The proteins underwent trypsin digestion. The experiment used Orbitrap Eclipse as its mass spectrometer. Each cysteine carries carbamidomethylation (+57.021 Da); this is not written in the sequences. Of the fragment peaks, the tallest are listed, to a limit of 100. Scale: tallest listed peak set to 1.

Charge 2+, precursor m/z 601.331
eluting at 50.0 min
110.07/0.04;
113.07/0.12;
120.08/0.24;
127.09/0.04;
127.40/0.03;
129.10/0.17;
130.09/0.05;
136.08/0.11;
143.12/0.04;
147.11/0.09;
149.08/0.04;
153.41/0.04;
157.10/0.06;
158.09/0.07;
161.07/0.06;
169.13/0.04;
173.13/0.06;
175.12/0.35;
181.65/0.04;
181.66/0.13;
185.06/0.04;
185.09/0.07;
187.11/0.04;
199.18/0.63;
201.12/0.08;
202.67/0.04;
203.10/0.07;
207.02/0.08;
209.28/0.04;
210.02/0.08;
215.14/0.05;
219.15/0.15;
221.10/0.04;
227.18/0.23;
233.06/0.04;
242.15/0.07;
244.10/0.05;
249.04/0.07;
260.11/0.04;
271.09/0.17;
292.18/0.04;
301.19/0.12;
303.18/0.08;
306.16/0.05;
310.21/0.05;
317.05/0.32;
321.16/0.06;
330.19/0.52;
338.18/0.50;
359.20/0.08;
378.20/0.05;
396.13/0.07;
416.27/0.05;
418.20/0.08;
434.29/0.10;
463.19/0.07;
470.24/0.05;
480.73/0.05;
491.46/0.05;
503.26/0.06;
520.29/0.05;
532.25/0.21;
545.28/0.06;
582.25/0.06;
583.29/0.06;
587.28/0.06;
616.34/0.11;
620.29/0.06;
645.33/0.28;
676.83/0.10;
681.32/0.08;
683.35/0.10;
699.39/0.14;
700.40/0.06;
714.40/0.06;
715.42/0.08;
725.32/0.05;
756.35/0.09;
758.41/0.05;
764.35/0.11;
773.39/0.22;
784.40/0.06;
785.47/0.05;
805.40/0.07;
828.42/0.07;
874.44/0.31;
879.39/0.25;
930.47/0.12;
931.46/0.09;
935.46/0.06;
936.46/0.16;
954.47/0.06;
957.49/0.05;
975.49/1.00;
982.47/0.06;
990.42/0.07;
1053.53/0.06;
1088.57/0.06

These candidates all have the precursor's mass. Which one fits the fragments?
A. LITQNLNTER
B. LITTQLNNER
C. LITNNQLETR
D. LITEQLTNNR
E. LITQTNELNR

(B)

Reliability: firm, 99%
What each peak is: 175.12 y1, 418.20 y3, 532.25 y4, 645.33 y5, 773.39 y6, 874.44 y7, 975.49 y8, 1088.57 y9, 227.18 b2, 158.09 y1-NH3, 378.20 y6-H2O(2+), 310.21 b3-H2O, 199.18 a2, 470.24 internal QLNN